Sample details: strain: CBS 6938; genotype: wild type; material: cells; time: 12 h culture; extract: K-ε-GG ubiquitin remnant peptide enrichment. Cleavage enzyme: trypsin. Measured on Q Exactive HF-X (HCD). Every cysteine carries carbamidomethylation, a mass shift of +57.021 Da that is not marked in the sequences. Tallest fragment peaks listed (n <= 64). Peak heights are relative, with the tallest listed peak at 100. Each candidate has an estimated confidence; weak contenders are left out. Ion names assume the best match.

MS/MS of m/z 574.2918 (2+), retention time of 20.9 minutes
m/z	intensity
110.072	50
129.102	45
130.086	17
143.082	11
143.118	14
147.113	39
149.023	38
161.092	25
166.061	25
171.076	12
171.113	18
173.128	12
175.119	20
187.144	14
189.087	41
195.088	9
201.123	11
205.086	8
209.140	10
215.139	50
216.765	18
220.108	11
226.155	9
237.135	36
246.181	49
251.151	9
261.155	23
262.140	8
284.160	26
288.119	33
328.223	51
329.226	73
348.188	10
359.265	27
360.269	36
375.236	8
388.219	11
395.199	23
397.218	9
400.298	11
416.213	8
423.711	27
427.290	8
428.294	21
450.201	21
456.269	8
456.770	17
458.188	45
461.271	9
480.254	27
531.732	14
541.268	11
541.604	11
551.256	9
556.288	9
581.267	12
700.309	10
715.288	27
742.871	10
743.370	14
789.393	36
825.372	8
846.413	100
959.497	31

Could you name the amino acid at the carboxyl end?
K = lysine.

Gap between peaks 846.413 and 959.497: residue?
The gap is 113.084, which matches leucine or isoleucine (L/I), residue mass 113.084.

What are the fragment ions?
846.413 = y(7), 129.102 = y(1)-H2O, 189.087 = b(2), 147.113 = y(1), 789.393 = y(6), 959.497 = y(8), 423.711 = y(7)^2, 480.254 = y(8)^2, 284.160 = b(3)-H2O, 161.092 = a(2), 395.199 = y(6)^2, 450.201 = y(4), 130.086 = y(1)-NH3, 171.076 = b(2)-H2O, 397.218 = int. GPK(gg), 262.140 = y(2)

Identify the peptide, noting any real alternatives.
TSLGPK(gg)GMDK (99%)

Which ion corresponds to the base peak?
The m/z 846.413 peak is y(7), meaning the last 7 residues (GPKGMDK), charge 1+.

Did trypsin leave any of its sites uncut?
Missed cleavages: none.